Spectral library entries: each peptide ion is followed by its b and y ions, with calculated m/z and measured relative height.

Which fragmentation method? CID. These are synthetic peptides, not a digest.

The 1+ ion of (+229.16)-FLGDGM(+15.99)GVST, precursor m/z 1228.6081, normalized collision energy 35
377.239	40	b1+
490.323	90	b2+
547.344	50	b3+
662.371	999	b4+
719.393	70	b5+
852.377	40	y9+
866.428	70	b6+
923.449	80	b7+
1022.518	430	b8+
1109.550	240	b9+

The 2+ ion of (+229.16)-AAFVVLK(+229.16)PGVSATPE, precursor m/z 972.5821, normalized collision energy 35
301.207	10	b1+
372.244	30	b2+
519.313	70	b3+
594.399	190	b7++
618.381	100	b4+
671.437	30	b9++
717.450	110	b5+
720.971	120	b10++
757.373	160	y8+
764.487	110	b11++
800.005	140	b12++
830.534	100	b6+
850.529	999	b13++
899.056	20	b14++
1114.631	70	y9+
1187.792	390	b7+
1227.715	60	y10+
1326.783	50	y11+
1425.851	20	y12+
1440.934	20	b10+
1572.920	10	y13+
1643.957	10	y14+
1700.051	10	b13+

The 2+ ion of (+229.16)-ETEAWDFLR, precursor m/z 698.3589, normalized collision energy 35
288.203	20	y2+
359.213	90	b1+
435.271	729	y3+
460.260	40	b2+
550.298	40	y4+
589.303	200	b3+
660.340	140	b4+
736.378	40	y5+
807.415	160	y6+
846.419	100	b5+
936.457	50	y7+
961.446	999	b6+
1037.505	150	y8+
1108.515	150	b7+
1221.599	120	b8+

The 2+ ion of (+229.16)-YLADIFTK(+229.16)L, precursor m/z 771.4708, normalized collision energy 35
393.234	260	b1+
489.360	110	y2+
506.318	210	b2+
577.355	150	b3+
590.407	160	y3+
692.382	999	b4+
705.924	579	b8++
737.476	280	y4+
805.466	170	b5+
850.560	619	y5+
952.534	110	b6+
965.587	210	y6+
1036.624	320	y7+
1053.582	50	b7+
1149.708	230	y8+

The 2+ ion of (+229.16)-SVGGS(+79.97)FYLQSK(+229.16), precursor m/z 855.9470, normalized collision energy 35
317.202	210	b1+
376.276	549	y1+
416.271	300	b2+
463.308	450	y2+
473.292	599	b3+
530.314	130	b4+
591.366	500	y3+
619.805	20	y8++
648.315	20	y9++
697.312	170	b5+
704.450	420	y4+
844.380	10	b6+
867.514	300	y5+
1007.444	190	b7+
1014.582	999	y6+
1120.528	270	b8+
1181.581	80	y7+
1238.602	100	y8+
1248.586	230	b9+
1295.623	190	y9+
1335.618	150	b10+
1394.692	80	y10+

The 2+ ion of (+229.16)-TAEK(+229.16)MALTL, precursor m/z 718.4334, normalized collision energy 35
331.218	40	b1+
402.255	40	b2+
444.781	100	b4++
510.302	270	b5++
531.298	230	b3+
545.820	879	b6++
602.362	999	b7++
652.886	619	b8++
888.555	20	b4+
905.569	110	y6+
1019.596	30	b5+
1034.612	40	y7+
1090.633	30	b6+
1105.649	100	y8+
1203.717	30	b7+

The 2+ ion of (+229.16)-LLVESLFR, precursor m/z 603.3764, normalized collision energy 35
175.119	70	y1+
322.187	50	y2+
343.254	509	b1+
375.711	320	y6++
435.271	30	y3+
456.338	460	b2+
522.303	999	y4+
555.407	300	b3+
651.346	150	y5+
684.449	849	b4+
750.414	440	y6+
771.481	350	b5+
863.499	789	y7+
884.565	420	b6+
1031.634	350	b7+